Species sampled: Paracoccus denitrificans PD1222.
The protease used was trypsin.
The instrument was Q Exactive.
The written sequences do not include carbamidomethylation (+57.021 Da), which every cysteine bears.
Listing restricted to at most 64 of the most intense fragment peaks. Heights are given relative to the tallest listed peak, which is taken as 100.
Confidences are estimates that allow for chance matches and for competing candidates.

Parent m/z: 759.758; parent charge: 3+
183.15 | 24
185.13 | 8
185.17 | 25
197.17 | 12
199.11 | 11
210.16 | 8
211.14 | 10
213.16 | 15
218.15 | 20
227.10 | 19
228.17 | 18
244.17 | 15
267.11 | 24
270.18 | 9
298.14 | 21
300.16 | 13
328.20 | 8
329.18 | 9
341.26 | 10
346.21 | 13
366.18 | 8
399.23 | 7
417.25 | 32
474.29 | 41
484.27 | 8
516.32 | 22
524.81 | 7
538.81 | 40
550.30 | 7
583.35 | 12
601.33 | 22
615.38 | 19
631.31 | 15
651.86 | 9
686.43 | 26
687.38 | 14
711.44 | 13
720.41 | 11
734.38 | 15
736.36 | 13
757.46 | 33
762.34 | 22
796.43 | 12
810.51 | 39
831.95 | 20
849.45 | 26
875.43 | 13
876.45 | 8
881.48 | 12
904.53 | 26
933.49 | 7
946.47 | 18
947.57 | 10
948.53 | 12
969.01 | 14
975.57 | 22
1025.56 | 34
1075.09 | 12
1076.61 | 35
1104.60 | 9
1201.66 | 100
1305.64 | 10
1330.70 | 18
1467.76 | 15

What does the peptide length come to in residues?
A total of 22 residues.

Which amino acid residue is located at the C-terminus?
Lysine, i.e. K.

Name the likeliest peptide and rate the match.
  KVLADLAVHEPEAFAAVVAQAK, probability 99%

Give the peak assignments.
{"y2+": 218.15, "y3+": 346.21, "y4+": 417.25, "y6+": 615.38, "y8+": 757.46, "y9+": 904.53, "y10+": 975.57, "y11+": 1104.60, "y12+": 1201.66, "y12++": 601.33, "y13+": 1330.70, "y14+": 1467.76, "y14++": 734.38, "y18++": 933.49, "y19++": 969.01, "y20++": 1025.56, "y21++": 1075.09, "b2+": 228.17, "b3+": 341.26, "b7+": 711.44, "b8+": 810.51, "b9+": 947.57, "b9++": 474.29, "b10+": 1076.61, "b10++": 538.81, "b12++": 651.86, "b13++": 687.38, "b15++": 796.43, "b16++": 831.95, "b17++": 881.48, "y3-H2O+": 328.20, "y3-NH3+": 329.18, "b2-H2O+": 210.16, "b2-NH3+": 211.14, "LA internal": 185.13, "VL-CO internal": 185.17, "EP-CO internal": 199.11, "VL internal": 213.16, "EP internal": 227.10, "HE internal": 267.11, "AVV internal": 270.18, "PEA internal": 298.14, "LAD internal": 300.16, "VHE internal": 366.18, "VLAD internal": 399.23}

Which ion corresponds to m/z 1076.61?
Peak at m/z 1076.61, assigned b10+: the first 10 residues (KVLADLAVHE), charge 1+.

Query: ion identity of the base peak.
Ion: y12+. m/z: 1201.66. Corresponds to the last 12 residues (PEAFAAVVAQAK), charge 1+.

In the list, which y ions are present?
y2, y3, y4, y6, y8, y9, y10, y11, y12, y13, y14, y18, y19, y20 and y21.